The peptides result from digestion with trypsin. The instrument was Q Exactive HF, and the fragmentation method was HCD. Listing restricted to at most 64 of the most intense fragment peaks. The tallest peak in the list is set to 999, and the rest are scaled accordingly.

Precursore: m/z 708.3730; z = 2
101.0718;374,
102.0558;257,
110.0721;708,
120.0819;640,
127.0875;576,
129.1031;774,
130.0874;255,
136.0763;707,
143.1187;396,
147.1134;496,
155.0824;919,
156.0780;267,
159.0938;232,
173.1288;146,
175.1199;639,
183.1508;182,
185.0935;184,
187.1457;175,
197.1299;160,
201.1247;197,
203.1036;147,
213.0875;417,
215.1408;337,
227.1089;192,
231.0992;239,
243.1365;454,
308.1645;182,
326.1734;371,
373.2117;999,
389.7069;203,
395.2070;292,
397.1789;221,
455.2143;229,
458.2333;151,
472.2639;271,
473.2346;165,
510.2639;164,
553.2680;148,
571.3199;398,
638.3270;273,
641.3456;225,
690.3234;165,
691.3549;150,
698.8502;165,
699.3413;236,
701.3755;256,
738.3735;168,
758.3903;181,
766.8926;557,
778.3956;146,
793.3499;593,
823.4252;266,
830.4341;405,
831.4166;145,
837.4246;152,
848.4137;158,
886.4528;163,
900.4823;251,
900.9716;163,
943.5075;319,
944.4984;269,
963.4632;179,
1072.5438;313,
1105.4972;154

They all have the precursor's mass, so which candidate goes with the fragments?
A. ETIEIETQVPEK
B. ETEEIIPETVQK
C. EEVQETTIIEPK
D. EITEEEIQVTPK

A
Per candidate, the matched b and y ions number 8 for A, 3 for B, 2 for C and 5 for D.

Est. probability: 0.99
Annotation: y3 373.21; y1-H2O 129.10; y1 147.11; b2-H2O 213.09; y7 830.43; imm Q 101.07; b3-H2O 326.17; y8 943.51; y9 1072.54; y8++ 472.26; a1 102.06; y6 701.38; y1-NH3 130.09; b2 231.10; b4-H2O 455.21; b4 473.23; a2 203.10